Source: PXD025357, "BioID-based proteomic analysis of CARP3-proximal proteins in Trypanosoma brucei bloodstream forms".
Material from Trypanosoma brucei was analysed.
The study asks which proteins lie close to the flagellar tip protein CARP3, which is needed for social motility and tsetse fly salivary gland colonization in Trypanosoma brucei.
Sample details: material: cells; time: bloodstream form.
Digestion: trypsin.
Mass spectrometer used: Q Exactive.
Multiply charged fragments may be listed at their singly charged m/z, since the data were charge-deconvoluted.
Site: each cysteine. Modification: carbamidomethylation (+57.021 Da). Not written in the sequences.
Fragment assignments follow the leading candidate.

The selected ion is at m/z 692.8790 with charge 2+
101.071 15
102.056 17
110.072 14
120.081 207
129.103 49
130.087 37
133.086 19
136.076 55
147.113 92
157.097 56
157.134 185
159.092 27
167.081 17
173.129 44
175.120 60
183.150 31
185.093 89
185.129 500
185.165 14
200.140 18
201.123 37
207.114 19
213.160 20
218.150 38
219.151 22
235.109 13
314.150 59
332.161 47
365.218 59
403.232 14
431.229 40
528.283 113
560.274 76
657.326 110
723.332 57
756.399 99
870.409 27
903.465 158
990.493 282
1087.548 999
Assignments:
147.113  y1+ +K
218.150  y2+ +A
365.218  y3+ +F
528.283  y4+ +Y
657.326  y5+ +E
756.399  y6+ +V
903.465  y7+ +F
990.493  y8+ +S
1087.548  y9+ +P
185.129  b2+ +LA
129.103  y1-H2O+
130.087  y1-NH3+
200.140  y2-H2O+
201.123  y2-NH3+
157.134  a2+
157.097  internal PS-CO
167.081  internal PS-H2O
185.093  internal PS
207.114  internal SF-CO
235.109  internal SF
314.150  internal PSF-H2O
332.161  internal PSF
431.229  internal PSFV
560.274  internal PSFVE
723.332  internal PSFVEY
102.056  Imm-E
120.081  Imm-F
136.076  Imm-Y
Best match: LALPSFVEYFAK
Est. probability: 99%
Modified residues: none; Chemical formula: C69H101N13O17; Mass error: -0.3 ppm; Intensity explained: 92%; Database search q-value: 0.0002; From protein: Uncharacterized protein (Tb07.27M11.680, Q57WR0); Location: 182-193; Taxon: Trypanosoma brucei